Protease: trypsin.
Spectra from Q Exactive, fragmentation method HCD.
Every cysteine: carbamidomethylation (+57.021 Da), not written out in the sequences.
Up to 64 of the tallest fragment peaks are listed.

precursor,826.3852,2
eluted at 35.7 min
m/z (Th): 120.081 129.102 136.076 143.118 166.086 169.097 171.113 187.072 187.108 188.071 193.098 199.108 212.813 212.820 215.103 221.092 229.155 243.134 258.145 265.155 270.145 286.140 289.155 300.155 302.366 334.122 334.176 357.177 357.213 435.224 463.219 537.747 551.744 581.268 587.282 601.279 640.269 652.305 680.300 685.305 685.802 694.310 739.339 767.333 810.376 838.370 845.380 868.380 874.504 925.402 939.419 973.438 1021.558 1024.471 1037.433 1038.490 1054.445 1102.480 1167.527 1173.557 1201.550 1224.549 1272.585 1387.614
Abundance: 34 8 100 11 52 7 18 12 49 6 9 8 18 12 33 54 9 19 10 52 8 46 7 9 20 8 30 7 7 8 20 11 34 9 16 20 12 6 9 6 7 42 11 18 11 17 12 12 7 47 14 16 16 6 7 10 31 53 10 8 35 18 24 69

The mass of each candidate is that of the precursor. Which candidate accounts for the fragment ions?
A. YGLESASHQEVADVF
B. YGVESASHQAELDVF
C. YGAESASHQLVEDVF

Candidate A, YGLESASHQEVADVF. Count of matched b and y ions: 14 for A, 6 for B and 6 for C.

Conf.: 99%
Peak identities:
ion	m/z
y1	166.086
y2	265.155
b2	221.092
b3	334.176
b4	463.219
b8	845.380
b9	973.438
b10	1102.480
b10++	551.744
b11	1201.550
b11++	601.279
b12	1272.585
b13	1387.614
b13++	694.310
b13-H2O++	685.305
b13-NH3++	685.802
a2	193.098
a4	435.224
a11	1173.557
int(GL-CO)	143.118
int(GL)	171.113
int(AD)	187.072
int(DV-CO)	187.108
int(DV)	215.103
int(LE)	243.134
int(VAD)	286.140
int(GLE)	300.155
int(QEV)	357.177
imm F	120.081
imm Y	136.076